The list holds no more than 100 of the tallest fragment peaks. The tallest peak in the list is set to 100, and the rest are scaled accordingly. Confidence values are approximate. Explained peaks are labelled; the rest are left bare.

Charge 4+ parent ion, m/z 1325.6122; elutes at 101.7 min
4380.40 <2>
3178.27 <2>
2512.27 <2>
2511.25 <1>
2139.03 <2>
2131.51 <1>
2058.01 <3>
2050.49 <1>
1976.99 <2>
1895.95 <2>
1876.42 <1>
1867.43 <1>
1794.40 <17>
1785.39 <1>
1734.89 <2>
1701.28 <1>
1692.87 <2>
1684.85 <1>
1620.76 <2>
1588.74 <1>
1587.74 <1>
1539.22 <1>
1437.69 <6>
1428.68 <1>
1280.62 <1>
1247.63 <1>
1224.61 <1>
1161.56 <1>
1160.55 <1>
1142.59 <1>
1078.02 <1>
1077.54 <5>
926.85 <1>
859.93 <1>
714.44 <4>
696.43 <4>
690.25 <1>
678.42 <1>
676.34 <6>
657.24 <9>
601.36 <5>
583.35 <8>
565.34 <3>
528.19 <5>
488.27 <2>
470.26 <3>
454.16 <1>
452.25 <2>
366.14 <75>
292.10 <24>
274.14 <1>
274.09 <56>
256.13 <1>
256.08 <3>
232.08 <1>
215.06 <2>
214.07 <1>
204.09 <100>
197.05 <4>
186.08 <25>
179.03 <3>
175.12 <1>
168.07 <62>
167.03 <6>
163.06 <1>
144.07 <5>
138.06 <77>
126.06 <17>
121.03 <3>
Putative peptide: unknown

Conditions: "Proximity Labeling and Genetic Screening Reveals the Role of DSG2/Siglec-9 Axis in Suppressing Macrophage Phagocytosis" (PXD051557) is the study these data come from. The analysed material came from Homo sapiens. Conditions of this sample: strain: A375 melanoma cell line; material: cells; extract: streptavidin enrichment of biotinylated proteins. Cleaved with trypsin. The instrument in this experiment was Q Exactive; ions were fragmented by HCD.